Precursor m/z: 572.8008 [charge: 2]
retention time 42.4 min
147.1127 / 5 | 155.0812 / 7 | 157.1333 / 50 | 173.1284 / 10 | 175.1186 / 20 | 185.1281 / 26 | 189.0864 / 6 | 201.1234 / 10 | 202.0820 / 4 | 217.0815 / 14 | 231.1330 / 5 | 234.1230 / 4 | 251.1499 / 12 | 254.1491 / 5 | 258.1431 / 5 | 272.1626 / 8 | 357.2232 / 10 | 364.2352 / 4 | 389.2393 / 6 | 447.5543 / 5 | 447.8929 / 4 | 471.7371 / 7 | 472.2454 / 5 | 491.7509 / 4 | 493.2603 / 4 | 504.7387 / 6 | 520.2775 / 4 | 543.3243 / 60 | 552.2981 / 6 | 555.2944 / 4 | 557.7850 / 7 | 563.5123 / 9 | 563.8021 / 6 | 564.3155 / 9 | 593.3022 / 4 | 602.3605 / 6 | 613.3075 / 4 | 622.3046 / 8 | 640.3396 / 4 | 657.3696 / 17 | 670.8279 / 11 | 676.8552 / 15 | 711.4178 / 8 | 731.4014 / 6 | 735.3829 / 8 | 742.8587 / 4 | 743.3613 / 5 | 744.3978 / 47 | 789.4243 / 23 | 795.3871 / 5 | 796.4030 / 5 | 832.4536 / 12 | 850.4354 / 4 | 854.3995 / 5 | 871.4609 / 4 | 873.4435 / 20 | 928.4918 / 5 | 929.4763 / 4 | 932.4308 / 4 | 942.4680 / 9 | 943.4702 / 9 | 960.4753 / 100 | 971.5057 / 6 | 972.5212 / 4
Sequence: ALSQ(+0.98)SNPSALR (99%)
Modified residues: deamidation on Q4
Molecular formula: C47H81N15O18
Calculated mass: 1143.5884 Da
Error: -1.2 ppm
Matched intensity: 60%
Species: Homo sapiens
Order not fixed by the main ion series: A1-L2, P7-L10
Ion assignments:
  157.1333 a2
  173.1284 LS-28 internal
  175.1186 y1
  185.1281 b2
  189.0864 SQ(+0.98)-28 internal
  201.1234 LS internal
  202.0820 SN internal
  217.0815 SQ(+0.98) internal
  254.1491 b3-18
  272.1626 b3
  471.7371 y9-18(2+)
  543.3243 y5
  563.8021 prec-18(2+)
  640.3396 y6-17
  657.3696 y6
  744.3978 y7
  873.4435 y8
  942.4680 y9-18
  943.4702 y9-18 iso1
  960.4753 y9

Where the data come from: The sample was obtained from Homo sapiens. The fragments were produced by HCD.